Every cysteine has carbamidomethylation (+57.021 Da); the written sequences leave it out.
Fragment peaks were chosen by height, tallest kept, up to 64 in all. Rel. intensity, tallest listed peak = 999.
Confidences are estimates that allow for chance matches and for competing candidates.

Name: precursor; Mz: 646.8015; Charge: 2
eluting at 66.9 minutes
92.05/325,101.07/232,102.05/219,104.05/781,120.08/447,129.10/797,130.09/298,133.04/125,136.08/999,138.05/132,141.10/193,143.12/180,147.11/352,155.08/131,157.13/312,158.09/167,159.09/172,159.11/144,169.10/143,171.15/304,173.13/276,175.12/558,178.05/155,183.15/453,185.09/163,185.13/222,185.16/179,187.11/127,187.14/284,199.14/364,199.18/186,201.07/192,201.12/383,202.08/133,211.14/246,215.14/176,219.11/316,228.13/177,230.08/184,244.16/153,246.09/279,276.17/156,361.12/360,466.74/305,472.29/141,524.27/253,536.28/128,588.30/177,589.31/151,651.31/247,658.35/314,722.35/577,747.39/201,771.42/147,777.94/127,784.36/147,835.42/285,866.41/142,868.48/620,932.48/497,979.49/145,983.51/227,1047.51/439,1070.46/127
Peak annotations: 175.12 = y1, 276.17 = y2, 536.28 = y4, 651.31 = y5, 722.35 = y6, 835.42 = y7, 932.48 = y8, 466.74 = y8++, 1047.51 = y9, 246.09 = b2, 361.12 = b3, 158.09 = y1-NH3, 658.35 = y6-CH4SO, 868.48 = y8-CH4SO, 983.51 = y9-CH4SO, 104.05 = imm. M
Candidate: MNDPIADM[Oxidation]LTR
Confidence: secure
PTMs: oxidation on M8
Molecular formula: C52H89N15O19S2
Theoretical neutral mass: 1291.5901 Da

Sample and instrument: Conditions of this sample: organism: bacterioplankton community (unclassified bacteria); material: seawater, 0.2-3 µm filter fraction (free-living bacteria); setting: coastal North Sea, 1 m depth, spring phytoplankton bloom; time: sampling day 7; time of day: 9 pm (late); fraction: gel slice 19. Peptides were generated by digestion with trypsin. Instrument: Q Exactive, HCD.